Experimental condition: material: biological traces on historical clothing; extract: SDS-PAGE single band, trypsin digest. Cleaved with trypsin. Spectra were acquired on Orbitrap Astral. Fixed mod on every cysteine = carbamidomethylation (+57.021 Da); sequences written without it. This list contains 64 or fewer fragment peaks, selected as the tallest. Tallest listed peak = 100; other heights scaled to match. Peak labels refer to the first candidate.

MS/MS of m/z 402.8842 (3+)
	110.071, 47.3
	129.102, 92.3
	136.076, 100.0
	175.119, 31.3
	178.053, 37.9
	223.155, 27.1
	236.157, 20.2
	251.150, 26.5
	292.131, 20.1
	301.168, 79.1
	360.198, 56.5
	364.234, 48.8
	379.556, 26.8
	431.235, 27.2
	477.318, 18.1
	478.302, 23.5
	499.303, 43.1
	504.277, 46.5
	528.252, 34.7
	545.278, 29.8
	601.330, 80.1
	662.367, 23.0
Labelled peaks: 175.119 y1 +R, 360.198 y3 +GQ, 431.235 y4 +A, 545.278 y5 +N, 499.303 b4, 662.367 b5 +Y, 528.252 y5-NH3, 136.076 Y immonium
Call: KAWIYNAGQR
Assignment confidence: 99%
Modified residues: none | Order not fixed by the main ion series: K1-I4, G8-Q9